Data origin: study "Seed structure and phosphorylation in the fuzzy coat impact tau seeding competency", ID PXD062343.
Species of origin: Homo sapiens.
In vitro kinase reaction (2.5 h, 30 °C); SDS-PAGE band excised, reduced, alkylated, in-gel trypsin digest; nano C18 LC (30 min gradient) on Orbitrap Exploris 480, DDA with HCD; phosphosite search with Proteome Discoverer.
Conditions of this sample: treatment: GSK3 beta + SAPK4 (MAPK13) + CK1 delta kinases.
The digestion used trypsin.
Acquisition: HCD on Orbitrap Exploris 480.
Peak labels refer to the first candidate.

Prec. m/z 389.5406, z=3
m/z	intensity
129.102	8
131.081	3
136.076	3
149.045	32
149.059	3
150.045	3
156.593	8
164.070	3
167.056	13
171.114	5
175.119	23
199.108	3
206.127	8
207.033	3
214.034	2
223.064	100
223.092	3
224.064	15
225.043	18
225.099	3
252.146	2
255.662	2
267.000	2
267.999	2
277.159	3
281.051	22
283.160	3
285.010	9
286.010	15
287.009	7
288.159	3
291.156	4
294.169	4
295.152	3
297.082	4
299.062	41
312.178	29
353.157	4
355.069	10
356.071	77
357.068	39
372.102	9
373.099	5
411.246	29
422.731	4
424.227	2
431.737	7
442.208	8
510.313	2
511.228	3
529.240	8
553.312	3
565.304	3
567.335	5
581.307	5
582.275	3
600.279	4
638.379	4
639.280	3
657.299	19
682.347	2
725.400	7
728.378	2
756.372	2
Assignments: Imm-Y at 136.076, y2++ at 156.593, a1 at 164.070, y1 at 175.119, y3++ at 206.127, y4++ at 255.662, a2 at 277.159, y8+++ at 288.159, y2-H2O at 294.169, y2-NH3 at 295.152, y2 at 312.178, HSAG internal at 353.157, y3 at 411.246, y8-H2O++ at 422.731, y8++ at 431.737, b3 at 442.208, y4 at 510.313, b4-H2O at 511.228, b4 at 529.240, y5 at 567.335, b5-H2O at 582.275, b5 at 600.279, y6 at 638.379, b6-H2O at 639.280, b6 at 657.299, y7 at 725.400, a7 at 728.378, b7 at 756.372
Interpretation: [+27.9949]-YIHSAGVVHR (85%)
PTMs: formylation on the N-terminus
Elemental formula: C52H79N17O14
Calculated mass: 1165.5992 Da
Error: +0.6 ppm
Backbone bonds with an ion: 8 of 9
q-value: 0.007
Species: Homo sapiens
Measured neutral mass: 1165.600 Da
Stretches of unproven order: Y1-I2